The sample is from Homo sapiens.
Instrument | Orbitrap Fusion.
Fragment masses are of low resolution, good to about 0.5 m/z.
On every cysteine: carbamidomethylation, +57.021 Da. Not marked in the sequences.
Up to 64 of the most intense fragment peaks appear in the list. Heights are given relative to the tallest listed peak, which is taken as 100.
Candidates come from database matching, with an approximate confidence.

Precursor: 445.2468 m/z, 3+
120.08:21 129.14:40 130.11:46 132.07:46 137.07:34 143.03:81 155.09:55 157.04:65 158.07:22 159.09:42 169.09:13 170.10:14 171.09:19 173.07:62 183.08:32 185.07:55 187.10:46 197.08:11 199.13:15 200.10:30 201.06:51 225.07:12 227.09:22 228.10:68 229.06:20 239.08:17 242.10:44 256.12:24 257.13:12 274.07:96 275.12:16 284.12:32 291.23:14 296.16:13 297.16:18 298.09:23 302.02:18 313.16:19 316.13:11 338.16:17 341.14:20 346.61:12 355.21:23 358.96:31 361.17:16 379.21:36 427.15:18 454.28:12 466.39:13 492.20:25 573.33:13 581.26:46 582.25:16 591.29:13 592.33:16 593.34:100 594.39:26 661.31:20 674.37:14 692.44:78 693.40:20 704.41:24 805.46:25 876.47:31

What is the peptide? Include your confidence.
- DWGVALVTLHGR[Label:13C(6)15N(4)] [near certain]

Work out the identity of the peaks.
159.09 [imm(W)], 185.07 [y1], 225.07 [y2-NH3], 242.10 [y2], 274.07 [a2], 297.16 [y5++], 302.02 [b2], 346.61 [y6++], 358.96 [b3], 361.17 [y3-H2O], 379.21 [y3], 492.20 [y4], 593.34 [y5], 594.39 [y5 M+1], 674.37 [y6-H2O], 692.44 [y6], 693.40 [y6 M+1], 805.46 [y7], 876.47 [y8]

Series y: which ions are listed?
y1, y2, y3, y4, y5, y6, y7 and y8.